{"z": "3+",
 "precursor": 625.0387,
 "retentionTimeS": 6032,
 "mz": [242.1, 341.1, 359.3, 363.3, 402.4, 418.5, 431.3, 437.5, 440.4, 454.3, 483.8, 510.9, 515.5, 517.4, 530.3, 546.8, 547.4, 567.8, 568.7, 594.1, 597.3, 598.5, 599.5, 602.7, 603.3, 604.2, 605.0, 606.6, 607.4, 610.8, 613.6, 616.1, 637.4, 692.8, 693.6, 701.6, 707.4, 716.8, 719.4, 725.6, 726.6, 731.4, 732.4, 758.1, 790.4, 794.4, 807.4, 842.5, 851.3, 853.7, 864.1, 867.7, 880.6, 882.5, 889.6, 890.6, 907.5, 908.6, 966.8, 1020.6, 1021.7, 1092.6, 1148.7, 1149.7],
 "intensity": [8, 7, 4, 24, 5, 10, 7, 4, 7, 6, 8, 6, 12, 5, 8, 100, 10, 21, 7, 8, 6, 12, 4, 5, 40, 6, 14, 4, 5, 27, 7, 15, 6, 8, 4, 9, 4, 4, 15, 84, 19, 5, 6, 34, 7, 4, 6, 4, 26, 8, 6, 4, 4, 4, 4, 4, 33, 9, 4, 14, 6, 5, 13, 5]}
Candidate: [+43.0058]-ESVLQHGILQPLIVRK, probability 90%
Calculated mass: 1872.0945 Da
Intensity explained: 48%
Bond coverage: 11 of 15
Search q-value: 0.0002
Protein: Stage 0 sporulation protein J (spo0J, P26497)
Position in protein: 52-67
Organism: Bacillus subtilis
Measured neutral mass: 1872.094 Da
Residues the ladder does not order: S2-V3, H6-G7, P11-L12, V14-R15
Peak identities:
  402.4 y3
  515.5 y4
  725.6 y6
  363.3 y6^2
  853.7 y7
  966.8 y8
  637.4 y11^2
  701.6 y12^2
  758.1 y13^2
  851.3 y15^2
  567.8 y15^3
  359.3 b3
  794.4 b7
  907.5 b8
  1020.6 b9
  510.9 b9^2
  1148.7 b10
  864.1 b15^2
  242.1 b2-H2O
  719.4 b6-H2O
  726.6 y6 M+1
  908.6 b8 M+1
  1021.7 b9 M+1
  1149.7 b10 M+1

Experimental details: Taxon: Bacillus subtilis subsp. subtilis str. 168. Sample conditions: strain: 168 trp+; material: cells; extract: Lys-C digest; method: LTQ Orbitrap Elite, CID. The experiment used CID for fragmentation. Fragment tolerance: 0.5 m/z.